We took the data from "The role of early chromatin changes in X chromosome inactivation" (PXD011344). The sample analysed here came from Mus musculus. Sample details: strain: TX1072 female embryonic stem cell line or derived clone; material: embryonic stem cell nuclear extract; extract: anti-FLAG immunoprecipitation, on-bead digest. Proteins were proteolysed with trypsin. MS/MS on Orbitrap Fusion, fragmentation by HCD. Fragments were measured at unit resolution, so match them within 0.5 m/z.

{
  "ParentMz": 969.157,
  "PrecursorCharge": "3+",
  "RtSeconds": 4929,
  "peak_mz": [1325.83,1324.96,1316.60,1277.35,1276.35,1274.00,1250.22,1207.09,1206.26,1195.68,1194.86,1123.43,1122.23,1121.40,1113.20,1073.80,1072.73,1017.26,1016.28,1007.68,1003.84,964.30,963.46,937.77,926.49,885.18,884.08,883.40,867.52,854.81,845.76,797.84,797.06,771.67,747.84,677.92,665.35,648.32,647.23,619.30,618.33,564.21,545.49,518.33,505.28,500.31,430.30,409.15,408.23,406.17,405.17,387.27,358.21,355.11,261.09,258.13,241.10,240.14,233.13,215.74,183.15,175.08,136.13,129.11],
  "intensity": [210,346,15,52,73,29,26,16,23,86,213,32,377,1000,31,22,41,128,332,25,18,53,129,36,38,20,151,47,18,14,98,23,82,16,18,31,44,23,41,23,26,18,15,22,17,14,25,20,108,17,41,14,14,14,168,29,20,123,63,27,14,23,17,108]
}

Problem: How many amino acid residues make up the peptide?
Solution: It contains 24 residues.

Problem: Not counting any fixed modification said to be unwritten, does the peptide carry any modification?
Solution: No modifications to list.

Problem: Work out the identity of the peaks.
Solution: 175.08 (y1), 430.30 (y3), 215.74 (y3(2+)), 845.76 (y14(2+)), 1016.28 (y17(2+)), 677.92 (y17(3+)), 1072.73 (y18(2+)), 1121.40 (y19(2+)), 1194.86 (y20(2+)), 797.06 (y20(3+)), 1276.35 (y21(2+)), 1324.96 (y22(2+)), 258.13 (b2), 518.33 (b4), 665.35 (b5), 240.14 (b2-18), 647.23 (b5-18), 963.46 (precursor-18(3+))

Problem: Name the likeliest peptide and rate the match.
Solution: EKPYFPIPEDCTFIQNVPLEDRVR
Estimated probability: 99%

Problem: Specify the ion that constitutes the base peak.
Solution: m/z 1121.40 is y19(2+): the last 19 residues (PIPEDCTFIQNVPLEDRVR), charge 2+.

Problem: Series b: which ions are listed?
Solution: b2, b4 and b5.

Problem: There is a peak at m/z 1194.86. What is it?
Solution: m/z 1194.86 is due to y20(2+), that is, the last 20 residues (FPIPEDCTFIQNVPLEDRVR), charge 2+.